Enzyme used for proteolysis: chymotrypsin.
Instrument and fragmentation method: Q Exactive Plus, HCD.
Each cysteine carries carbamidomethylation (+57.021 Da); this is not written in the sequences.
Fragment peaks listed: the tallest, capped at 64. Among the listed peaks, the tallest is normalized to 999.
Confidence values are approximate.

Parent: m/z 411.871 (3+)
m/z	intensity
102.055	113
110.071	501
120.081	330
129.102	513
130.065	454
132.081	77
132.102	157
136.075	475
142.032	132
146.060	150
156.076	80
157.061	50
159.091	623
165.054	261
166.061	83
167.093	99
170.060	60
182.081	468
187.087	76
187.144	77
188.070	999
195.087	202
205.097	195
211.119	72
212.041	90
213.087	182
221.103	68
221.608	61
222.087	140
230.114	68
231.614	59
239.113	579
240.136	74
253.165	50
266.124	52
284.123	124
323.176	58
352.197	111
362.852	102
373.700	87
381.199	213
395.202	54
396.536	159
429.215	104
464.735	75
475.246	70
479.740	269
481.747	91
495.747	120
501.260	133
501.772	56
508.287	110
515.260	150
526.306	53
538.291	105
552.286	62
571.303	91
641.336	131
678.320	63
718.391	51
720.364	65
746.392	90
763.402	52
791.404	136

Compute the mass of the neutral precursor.
1232.591 Da [(m/z − 1.00728) × 3].

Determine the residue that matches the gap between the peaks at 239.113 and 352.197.
Gap: 113.084 | Match: leucine or isoleucine (L/I) | Residue mass: 113.084

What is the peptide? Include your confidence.
THLKEHPDAW
Assignment confidence: very strong, 99%
Other possibilities: none

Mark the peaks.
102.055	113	Imm-E
110.071	501	Imm-H
120.081	330	unknown
129.102	513	unknown
130.065	454	unknown
132.081	77	unknown
132.102	157	unknown
136.075	475	unknown
142.032	132	unknown
146.060	150	unknown
156.076	80	unknown
157.061	50	unknown
159.091	623	Imm-W
165.054	261	unknown
166.061	83	unknown
167.093	99	unknown
170.060	60	unknown
182.081	468	unknown
187.087	76	y1-H2O
187.144	77	unknown
188.070	999	unknown
195.087	202	unknown
205.097	195	y1
211.119	72	a2
212.041	90	unknown
213.087	182	unknown
221.103	68	b2-H2O
221.608	61	unknown
222.087	140	unknown
230.114	68	unknown
231.614	59	unknown
239.113	579	b2
240.136	74	unknown
253.165	50	unknown
266.124	52	unknown
284.123	124	int PDA
323.176	58	unknown
352.197	111	b3
362.852	102	unknown
373.700	87	b6++
381.199	213	unknown
395.202	54	int KEH
396.536	159	unknown
429.215	104	unknown
464.735	75	unknown
475.246	70	unknown
479.740	269	b8++
481.747	91	unknown
495.747	120	unknown
501.260	133	unknown
501.772	56	unknown
508.287	110	int HLKE
515.260	150	b9++
526.306	53	unknown
538.291	105	unknown
552.286	62	unknown
571.303	91	unknown
641.336	131	unknown
678.320	63	unknown
718.391	51	unknown
720.364	65	unknown
746.392	90	b6
763.402	52	unknown
791.404	136	unknown

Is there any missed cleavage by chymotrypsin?
Number missed: 1, directly after L3.

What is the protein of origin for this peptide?
Exportin-1 (XPO1, O14980), residues 51 to 60.